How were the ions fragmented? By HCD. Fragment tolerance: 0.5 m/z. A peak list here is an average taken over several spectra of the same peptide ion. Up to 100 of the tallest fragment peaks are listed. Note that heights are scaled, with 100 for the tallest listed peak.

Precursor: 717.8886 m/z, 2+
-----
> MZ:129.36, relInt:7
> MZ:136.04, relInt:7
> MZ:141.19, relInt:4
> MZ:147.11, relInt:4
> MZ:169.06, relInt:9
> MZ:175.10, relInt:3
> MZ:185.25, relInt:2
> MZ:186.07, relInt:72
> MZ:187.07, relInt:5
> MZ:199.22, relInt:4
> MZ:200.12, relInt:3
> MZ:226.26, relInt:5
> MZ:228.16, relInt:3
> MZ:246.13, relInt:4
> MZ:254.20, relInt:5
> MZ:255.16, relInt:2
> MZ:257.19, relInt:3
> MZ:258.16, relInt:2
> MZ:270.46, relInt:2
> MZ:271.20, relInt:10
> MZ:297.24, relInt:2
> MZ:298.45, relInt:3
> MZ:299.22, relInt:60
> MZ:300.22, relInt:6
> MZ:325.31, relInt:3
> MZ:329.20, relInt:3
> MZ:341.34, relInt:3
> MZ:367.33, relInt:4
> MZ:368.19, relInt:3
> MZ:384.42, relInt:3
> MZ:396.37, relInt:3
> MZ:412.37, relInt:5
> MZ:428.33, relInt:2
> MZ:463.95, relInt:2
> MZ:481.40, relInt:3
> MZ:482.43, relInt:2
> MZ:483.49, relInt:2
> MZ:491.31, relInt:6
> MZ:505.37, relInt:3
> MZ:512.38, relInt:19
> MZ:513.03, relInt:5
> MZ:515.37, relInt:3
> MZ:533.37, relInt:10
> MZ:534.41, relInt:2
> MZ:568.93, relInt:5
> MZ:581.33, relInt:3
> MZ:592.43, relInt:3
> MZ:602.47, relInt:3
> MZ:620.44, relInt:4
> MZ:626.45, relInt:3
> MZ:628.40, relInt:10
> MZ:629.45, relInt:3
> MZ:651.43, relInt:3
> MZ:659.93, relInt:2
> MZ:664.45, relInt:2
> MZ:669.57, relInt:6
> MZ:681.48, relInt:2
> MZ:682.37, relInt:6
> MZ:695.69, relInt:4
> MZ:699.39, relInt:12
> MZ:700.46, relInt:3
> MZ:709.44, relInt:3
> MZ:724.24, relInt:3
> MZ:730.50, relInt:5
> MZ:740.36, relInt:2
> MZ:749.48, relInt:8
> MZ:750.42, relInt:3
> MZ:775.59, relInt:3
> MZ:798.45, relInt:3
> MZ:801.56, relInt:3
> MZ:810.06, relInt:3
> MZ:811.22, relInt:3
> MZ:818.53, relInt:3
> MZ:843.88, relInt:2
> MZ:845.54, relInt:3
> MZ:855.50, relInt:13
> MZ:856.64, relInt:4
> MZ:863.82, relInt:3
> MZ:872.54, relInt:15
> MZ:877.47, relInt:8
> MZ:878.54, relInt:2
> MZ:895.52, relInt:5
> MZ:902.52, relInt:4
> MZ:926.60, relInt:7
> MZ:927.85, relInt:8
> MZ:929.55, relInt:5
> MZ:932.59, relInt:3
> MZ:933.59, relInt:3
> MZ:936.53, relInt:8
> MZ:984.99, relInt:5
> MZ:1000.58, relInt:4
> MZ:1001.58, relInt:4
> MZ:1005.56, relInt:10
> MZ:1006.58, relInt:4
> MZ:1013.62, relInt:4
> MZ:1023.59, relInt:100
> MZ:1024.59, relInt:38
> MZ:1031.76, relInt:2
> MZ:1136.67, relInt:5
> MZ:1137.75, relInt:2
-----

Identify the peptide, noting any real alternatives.
ANIIPAGVAHSEQK
Reliability: near certain

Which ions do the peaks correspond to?
147.11 y1+, 169.06 b2-NH3+, 186.07 b2+, 257.19 y2-H2O+, 271.20 a3+, 299.22 b3+, 384.42 a4+, 412.37 b4+, 481.40 a5+, 512.38 y10++, 620.44 b7-NH3+, 628.40 y5+, 629.45 y5+ M+1, 699.39 y6+, 700.46 y6+ M+1, 798.45 y7+, 855.50 y8+, 856.64 y8+ M+1, 1005.56 y10-H2O+, 1013.62 b11-H2O+, 1023.59 y10+, 1024.59 y10+ M+1, 1136.67 y11+, 1137.75 y11+ M+1

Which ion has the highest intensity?
Peak m/z 1023.59 -> y10+: the last 10 residues (PAGVAHSEQK), charge 1+.

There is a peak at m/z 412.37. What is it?
The peak at m/z 412.37 is the ion b4+, which here means the first 4 residues (ANII), charge 1+.

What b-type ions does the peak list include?
b2, b3 and b4.

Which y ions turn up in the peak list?
y1, y5, y6, y7, y8, y10 and y11.